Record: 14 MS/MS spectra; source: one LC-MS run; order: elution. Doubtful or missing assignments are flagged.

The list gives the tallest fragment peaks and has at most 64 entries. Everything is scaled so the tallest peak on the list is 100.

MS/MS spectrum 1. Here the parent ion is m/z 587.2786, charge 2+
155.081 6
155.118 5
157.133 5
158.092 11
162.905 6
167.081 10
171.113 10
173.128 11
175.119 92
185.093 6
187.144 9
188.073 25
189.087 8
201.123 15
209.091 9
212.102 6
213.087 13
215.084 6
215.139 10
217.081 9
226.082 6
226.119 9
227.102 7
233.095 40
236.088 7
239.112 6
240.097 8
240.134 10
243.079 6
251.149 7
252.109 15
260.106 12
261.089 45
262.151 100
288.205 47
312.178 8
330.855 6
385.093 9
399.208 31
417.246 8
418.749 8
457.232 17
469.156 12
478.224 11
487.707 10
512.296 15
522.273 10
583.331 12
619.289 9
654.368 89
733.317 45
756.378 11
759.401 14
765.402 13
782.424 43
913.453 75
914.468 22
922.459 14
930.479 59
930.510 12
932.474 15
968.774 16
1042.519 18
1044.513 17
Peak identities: 175.119 is y1 +R, 312.178 is y2 +H, 399.208 is y3 +S, 512.296 is y4 +L, 583.331 is y5 +A, 654.368 is y6 +A, 782.424 is y7 +Q, 913.453 is y8 +M, 457.232 is y8²⁺, 1042.519 is y9 +E, 261.089 is b2 +ME, 158.092 is y1-NH3, 765.402 is y7-NH3, 243.079 is b2-H2O, 233.095 is a2, 173.128 is internal-LS-CO, 201.123 is internal-LS, 260.106 is internal-MQ
First choice: MEMQAALSHR - confident

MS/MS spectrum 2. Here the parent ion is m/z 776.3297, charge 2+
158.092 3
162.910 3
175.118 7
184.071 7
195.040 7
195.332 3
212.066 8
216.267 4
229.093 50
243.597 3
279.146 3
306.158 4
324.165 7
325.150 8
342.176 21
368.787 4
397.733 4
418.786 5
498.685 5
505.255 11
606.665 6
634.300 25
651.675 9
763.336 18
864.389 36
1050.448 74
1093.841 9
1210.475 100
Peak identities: 175.118 is y1 +R, 1050.448 is y9, 1210.475 is y10 +C(+57.02), 342.176 is b3 +LNN, 158.092 is y1-NH3, 324.165 is b3-H2O, 325.150 is b3-NH3, 229.093 is internal-NN
First choice: LNNC(+57.02)EMQEAEASR - probable

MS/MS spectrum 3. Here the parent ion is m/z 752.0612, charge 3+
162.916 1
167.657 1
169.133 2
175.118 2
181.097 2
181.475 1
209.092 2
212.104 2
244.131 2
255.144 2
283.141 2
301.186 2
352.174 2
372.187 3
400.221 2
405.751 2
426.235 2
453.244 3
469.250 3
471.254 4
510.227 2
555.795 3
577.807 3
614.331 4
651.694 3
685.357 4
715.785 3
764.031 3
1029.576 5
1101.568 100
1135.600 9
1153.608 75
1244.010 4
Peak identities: 175.118 is y1 +R, 614.331 is y6, 685.357 is y7 +A, 1153.608 is y11, 209.092 is b2 +(-17.03)-QP, 1101.568 is b11, 255.144 is y2-NH3, 469.250 is y9-H2O²⁺, 1135.600 is y11-H2O, 181.097 is a2, 426.235 is internal-PVTAG
First choice: (-17.03)-QPPVTAGRPVDPTNRAPTGSPR - possible

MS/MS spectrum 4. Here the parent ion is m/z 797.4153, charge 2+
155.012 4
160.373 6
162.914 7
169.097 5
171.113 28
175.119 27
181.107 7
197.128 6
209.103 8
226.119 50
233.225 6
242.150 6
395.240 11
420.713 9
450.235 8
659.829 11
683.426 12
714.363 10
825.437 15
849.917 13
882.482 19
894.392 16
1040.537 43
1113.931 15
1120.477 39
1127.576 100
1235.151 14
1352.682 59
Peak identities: 175.119 is y1 +R, 1040.537 is y10, 1127.576 is y11 +S, 1352.682 is y13 +PQ, 171.113 is b2 +VA, 242.150 is b3 +A, 450.235 is b5-NH3, 169.097 is internal-AP, 226.119 is internal-PQ
First choice: VAAPQSGTGTSYVTVR - probable

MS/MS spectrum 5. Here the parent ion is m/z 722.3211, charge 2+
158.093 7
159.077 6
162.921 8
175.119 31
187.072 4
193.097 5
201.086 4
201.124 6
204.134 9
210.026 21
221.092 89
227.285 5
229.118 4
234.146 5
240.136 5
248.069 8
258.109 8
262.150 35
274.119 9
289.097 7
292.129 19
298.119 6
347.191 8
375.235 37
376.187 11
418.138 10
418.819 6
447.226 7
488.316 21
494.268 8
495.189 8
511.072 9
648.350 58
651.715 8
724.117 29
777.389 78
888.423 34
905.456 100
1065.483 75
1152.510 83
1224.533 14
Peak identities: 175.119 is y1 +R, 262.150 is y2 +S, 375.235 is y3 +L, 488.316 is y4 +I, 648.350 is y5 +C(+57.02), 777.389 is y6 +E, 905.456 is y7 +Q, 1065.483 is y8 +C(+57.02), 1152.510 is y9 +S, 221.092 is b2 +YG, 292.129 is b3 +A, 158.093 is y1-NH3, 888.423 is y7-NH3, 274.119 is b3-H2O, 193.097 is a2, 159.077 is internal-AS, 201.124 is internal-LS, 248.069 is internal-SC(+57.02), 258.109 is internal-QE, 289.097 is internal-C(+57.02)Q, 418.138 is internal-C(+57.02)QE
First choice: YGASC(+57.02)QEC(+57.02)ILSR - confident

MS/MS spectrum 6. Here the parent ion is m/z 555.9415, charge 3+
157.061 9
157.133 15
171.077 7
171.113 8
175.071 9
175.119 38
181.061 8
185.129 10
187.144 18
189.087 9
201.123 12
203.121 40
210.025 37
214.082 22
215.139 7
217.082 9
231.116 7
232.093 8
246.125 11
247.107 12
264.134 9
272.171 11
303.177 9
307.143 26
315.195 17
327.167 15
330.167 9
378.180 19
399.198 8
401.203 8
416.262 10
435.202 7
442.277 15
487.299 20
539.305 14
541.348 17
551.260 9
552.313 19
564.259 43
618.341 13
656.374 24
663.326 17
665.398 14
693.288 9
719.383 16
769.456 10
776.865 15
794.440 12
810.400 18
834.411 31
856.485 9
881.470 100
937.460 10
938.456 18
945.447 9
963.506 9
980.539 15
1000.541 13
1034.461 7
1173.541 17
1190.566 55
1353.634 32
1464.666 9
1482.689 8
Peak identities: 175.119 is y1 +R, 435.202 is y3 +ME, 693.288 is y5 +EE, 1190.566 is y9, 1353.634 is y10 +Y, 776.865 is y12²⁺ +AQ, 185.129 is b2 +LA, 945.447 is y7-NH3, 1173.541 is y9-NH3, 1464.666 is y11-NH3, 157.133 is a2
First choice: LAQYPMLREEMER - confident
Probable co-eluting peptide: SSGAFVWAC(+57.02)K/2 at m/z 556.76, with 175.071 is b2, 232.093 is b3, 307.143 is y2, 378.180 is y3, 564.259 is y4, 663.326 is y5, 810.400 is y6, 938.456 is y8

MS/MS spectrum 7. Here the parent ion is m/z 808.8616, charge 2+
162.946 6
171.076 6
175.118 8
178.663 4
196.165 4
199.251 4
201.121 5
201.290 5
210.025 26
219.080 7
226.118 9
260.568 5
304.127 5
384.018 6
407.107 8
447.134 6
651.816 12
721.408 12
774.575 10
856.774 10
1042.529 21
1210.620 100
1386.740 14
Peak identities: 175.118 is y1 +R, 721.408 is y7, 1042.529 is y10 +GTY, 1210.620 is y12 +PA, 407.107 is b3 +DMC(+57.02), 219.080 is a2, 201.121 is internal-SL, 226.118 is internal-PAG
First choice: DMC(+57.02)PAGTYAAGFSLR - probable

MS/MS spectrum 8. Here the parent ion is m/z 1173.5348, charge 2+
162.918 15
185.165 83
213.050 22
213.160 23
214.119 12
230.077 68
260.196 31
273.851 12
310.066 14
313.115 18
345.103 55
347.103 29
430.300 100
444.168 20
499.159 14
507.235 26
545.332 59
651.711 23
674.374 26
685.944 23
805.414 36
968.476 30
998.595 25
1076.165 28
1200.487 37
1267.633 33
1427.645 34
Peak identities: 260.196 is y2 +IK, 430.300 is y4 +GL, 545.332 is y5 +D, 674.374 is y6 +E, 805.414 is y7 +M, 968.476 is y8 +Y, 1267.633 is y11 +ADI, 1427.645 is y12 +C(+57.02), 213.160 is b2 +IV, 185.165 is a2, 214.119 is internal-VN, 230.077 is internal-ND, 345.103 is internal-NDD, 347.103 is internal-C(+57.02)AD
First choice: IVNDDQSFC(+57.02)ADIYMEDGLIK - probable

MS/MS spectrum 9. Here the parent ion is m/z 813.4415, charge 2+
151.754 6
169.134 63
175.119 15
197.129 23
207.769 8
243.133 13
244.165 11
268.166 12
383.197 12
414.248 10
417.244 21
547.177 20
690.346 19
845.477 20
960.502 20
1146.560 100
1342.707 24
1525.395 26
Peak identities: 175.119 is y1 +R, 417.244 is y3 +LE, 845.477 is y7, 960.502 is y8 +D, 1146.560 is y10 +AD, 1342.707 is y12 +PV, 169.134 is internal-PV-CO, 197.129 is internal-PV, 243.133 is internal-LE, 268.166 is internal-GIP
First choice: IGIPVADDLVTDLER - probable

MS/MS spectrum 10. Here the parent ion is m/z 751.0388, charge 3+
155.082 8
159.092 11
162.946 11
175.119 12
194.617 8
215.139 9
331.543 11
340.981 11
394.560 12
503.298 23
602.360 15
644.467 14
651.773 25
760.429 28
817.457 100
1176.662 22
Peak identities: 175.119 is y1 +R, 503.298 is y5, 602.360 is y6 +V, 760.429 is y8 +GT, 817.457 is y9 +G, 159.092 is immonium W
First choice: EASWESVSSMLQVGGTVIGSAR - possible

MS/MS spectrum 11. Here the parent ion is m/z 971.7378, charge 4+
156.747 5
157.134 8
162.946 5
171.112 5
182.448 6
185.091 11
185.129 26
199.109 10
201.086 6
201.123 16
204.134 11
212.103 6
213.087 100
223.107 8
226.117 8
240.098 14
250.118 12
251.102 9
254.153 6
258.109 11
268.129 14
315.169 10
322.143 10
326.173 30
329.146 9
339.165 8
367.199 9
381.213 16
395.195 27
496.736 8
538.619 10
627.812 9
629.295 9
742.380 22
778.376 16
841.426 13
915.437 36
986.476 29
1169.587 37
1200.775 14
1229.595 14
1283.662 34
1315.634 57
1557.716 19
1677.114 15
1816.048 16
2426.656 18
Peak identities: 204.134 is y2 +GK, 778.376 is y7, 915.437 is y8 +H, 986.476 is y9 +A, 1315.634 is y12 +SLE, 185.129 is b2 +IA, 1169.587 is b11, 315.169 is y3-H2O, 157.134 is a2, 322.143 is internal-SYA, 326.173 is internal-DIP, 329.146 is internal-AEQ
First choice: IAEQVGVDKNDIPDISYAPTSILESLEAHMNSLEGK - possible

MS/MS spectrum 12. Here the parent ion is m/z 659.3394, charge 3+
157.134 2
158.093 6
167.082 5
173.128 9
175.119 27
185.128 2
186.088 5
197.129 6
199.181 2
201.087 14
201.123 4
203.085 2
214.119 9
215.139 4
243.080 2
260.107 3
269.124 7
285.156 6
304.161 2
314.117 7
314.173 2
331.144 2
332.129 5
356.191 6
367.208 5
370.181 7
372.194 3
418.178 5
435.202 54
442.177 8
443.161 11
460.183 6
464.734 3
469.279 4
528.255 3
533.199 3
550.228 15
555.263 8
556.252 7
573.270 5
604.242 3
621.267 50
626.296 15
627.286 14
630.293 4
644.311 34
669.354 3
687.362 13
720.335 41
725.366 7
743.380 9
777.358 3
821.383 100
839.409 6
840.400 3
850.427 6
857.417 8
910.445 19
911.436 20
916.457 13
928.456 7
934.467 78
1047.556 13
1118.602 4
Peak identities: 175.119 is y1 +R, 304.161 is y2 +E, 435.202 is y3 +M, 550.228 is y4 +D, 621.267 is y5 +A, 720.335 is y6 +V, 821.383 is y7 +T, 934.467 is y8 +L, 1047.556 is y9 +I, 260.107 is b2 +QM, 331.144 is b3 +A, 460.183 is b4 +E, 573.270 is b5 +I, 644.311 is b6 +A, 743.380 is b7 +V, 857.417 is b8 +N, 928.456 is b9 +A, 158.093 is y1-NH3, 418.178 is y3-NH3, 533.199 is y4-NH3, 604.242 is y5-NH3, 916.457 is y8-H2O, 243.080 is b2-NH3, 314.117 is b3-NH3, 442.177 is b4-H2O, 443.161 is b4-NH3, 555.263 is b5-H2O, 626.296 is b6-H2O, 627.286 is b6-NH3, 725.366 is b7-H2O, 839.409 is b8-H2O, 840.400 is b8-NH3, 910.445 is b9-H2O, 911.436 is b9-NH3, 157.134 is internal-IA-CO, 173.128 is internal-TV-CO, 185.128 is internal-IA, 186.088 is internal-NA, 197.129 is internal-LT-H2O, 201.087 is internal-AE, 201.123 is internal-TV, 203.085 is internal-MA, 214.119 is internal-VN, 215.139 is internal-LT, 285.156 is internal-AVN, 314.173 is internal-AEI, 332.129 is internal-MAE, 356.191 is internal-AVNA
First choice: QMAEIAVNAILTVADMER via the M+1 peak - probable

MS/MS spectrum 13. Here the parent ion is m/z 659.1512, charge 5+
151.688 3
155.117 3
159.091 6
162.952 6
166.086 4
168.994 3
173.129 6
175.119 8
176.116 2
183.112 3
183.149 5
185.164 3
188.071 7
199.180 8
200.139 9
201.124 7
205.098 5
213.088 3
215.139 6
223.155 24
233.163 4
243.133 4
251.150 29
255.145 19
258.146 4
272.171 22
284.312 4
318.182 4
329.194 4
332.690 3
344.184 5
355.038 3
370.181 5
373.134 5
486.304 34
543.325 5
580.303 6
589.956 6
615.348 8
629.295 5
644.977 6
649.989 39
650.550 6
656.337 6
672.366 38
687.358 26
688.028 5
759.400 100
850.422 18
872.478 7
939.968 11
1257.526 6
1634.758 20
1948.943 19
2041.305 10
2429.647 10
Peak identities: 175.119 is y1 +R, 272.171 is y2 +P, 486.304 is y4 +TL, 615.348 is y5 +E, 672.366 is y6 +G, 759.400 is y7 +S, 872.478 is y8 +L, 251.150 is b2 +HI, 580.303 is b5 +TDL, 939.968 is b16²⁺, 255.145 is y2-NH3, 1634.758 is b14-H2O, 1948.943 is b17-NH3, 223.155 is a2, 173.129 is internal-SL-CO, 183.112 is internal-SL-H2O, 201.124 is internal-SL, 215.139 is internal-IT, 243.133 is internal-LE, 258.146 is internal-LSG, 344.184 is internal-ETL
First choice: HITDLYEDLRDGHSLISLLEVLSGETLPR - probable

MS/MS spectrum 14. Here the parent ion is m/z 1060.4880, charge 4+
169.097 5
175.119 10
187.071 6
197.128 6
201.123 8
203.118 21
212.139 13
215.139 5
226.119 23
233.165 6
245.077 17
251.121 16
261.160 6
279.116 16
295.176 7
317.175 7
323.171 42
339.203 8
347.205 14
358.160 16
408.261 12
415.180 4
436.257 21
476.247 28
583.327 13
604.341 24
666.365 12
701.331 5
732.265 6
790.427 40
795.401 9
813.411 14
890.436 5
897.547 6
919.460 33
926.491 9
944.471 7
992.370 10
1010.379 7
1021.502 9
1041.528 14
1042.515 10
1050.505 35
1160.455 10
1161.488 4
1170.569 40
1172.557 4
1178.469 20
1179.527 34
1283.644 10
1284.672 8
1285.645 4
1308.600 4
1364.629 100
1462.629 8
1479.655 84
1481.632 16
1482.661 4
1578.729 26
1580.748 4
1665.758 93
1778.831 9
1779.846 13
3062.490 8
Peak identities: 175.119 is y1 +R, 347.205 is y3 +TA, 476.247 is y4 +E, 604.341 is y5 +K, 790.427 is y6 +W, 919.460 is y7 +E, 1050.505 is y8 +M, 1364.629 is y11 +GQE, 1479.655 is y12 +D, 1578.729 is y13 +V, 1665.758 is y14 +S, 1778.831 is y15 +L, 279.116 is b2 +FM, 1010.379 is b9, 1178.469 is b11 +PA, 1462.629 is y12-NH3, 992.370 is b9-H2O, 1160.455 is b11-H2O, 251.121 is a2, 169.097 is internal-PA, 187.071 is internal-GE, 201.123 is internal-LS, 226.119 is internal-PQ, 233.165 is internal-LF-CO, 245.077 is internal-ED, 261.160 is internal-LF, 323.171 is internal-PPQ, 339.203 is internal-PQL, 358.160 is internal-ELD, 415.180 is internal-LGED, 436.257 is internal-PPQL, 583.327 is internal-PPQLF, 1779.846 is y15 isotope
First choice: FMLGEDDDSPAPPQLFTELDELLSVDGQEMEWKETAR - probable

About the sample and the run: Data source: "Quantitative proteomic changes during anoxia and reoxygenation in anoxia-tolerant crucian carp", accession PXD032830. Conditions of this sample: organism: Carassius carassius. Proteolysis was carried out with trypsin. Source instrument: Q Exactive.